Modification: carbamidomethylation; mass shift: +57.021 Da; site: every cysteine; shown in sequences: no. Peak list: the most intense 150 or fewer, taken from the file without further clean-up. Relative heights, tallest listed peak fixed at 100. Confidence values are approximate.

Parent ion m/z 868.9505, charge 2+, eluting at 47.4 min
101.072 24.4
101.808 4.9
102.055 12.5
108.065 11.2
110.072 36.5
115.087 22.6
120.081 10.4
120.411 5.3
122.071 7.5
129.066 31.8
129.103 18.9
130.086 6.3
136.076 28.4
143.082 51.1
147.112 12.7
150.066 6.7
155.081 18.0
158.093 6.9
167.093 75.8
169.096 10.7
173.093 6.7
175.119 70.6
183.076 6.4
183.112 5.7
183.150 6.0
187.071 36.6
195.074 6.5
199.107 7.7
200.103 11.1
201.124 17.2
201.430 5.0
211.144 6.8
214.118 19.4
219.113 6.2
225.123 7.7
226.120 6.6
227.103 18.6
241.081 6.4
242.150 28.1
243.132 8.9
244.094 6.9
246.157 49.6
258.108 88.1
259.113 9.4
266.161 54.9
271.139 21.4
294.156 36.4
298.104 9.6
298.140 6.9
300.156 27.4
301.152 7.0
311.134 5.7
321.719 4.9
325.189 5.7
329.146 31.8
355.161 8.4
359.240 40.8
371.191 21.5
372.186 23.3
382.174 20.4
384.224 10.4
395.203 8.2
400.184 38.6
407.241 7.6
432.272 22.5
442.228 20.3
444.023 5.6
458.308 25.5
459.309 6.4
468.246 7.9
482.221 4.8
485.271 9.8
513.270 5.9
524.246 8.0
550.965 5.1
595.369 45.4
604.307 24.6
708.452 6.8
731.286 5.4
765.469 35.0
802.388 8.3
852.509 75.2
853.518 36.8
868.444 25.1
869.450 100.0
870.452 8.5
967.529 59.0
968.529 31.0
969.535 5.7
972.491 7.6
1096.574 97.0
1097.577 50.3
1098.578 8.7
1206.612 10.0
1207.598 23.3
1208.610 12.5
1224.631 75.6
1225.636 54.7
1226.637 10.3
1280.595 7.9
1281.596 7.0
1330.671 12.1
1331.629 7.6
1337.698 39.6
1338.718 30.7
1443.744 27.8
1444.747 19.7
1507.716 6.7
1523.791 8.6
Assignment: AAAGELQEDSGLHVLAR
Assignment confidence: 99%
Elemental formula: C73H121N23O26
Calculated monoisotopic mass: 1735.8853 Da
Precursor mass error: +0.7 ppm
Cleavages seen: 15 of 16
Source protein: EF hand domain containing 2 (Efhd2, Q8C845)
Species: Mus musculus
Residues whose order the peaks leave open: none
Explained peaks: 101.072: Imm-Q, 102.055: Imm-E, 110.072: Imm-H, 115.087: a2, 129.066: int(AG), 143.082: b2, 158.093: y1-17, 175.119: y1, 187.071: int(GE), 200.103: int(AAG), 214.118: b3, 225.123: int(EL-18), 242.150: int(LQ), 243.132: int(EL), 246.157: y2, 258.108: int(QE), 259.113: int(QE) isotope, 271.139: b4, 300.156: int(GEL), 329.146: int(AAGE), 359.240: y3, 371.191: int(ELQ), 372.186: a5, 382.174: b5-18, 395.203: int(SGLH), 400.184: b5, 407.241: int(GLHV), 458.308: y4, 459.309: y4 isotope, 485.271: a6, 513.270: b6, 595.369: y5, 604.307: y11-17(2+), 708.452: y6, 765.469: y7, 852.509: y8, 853.518: y8 isotope, 967.529: y9, 968.529: y9 isotope, 969.535: y9 2nd isotope, 1096.574: y10, 1097.577: y10 isotope, 1098.578: y10 2nd isotope, 1206.612: y11-18, 1207.598: y11-17, 1208.610: y11-17 isotope, 1224.631: y11, 1225.636: y11 isotope, 1226.637: y11 2nd isotope, 1337.698: y12, 1523.791: y14

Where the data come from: Sample source (organism): Mus musculus. Sample conditions: strain: C57BL/6J; material: hippocampus; time: 7 days after status epilepticus induction. Protease: trypsin. Measurements were performed with Q Exactive as the instrument.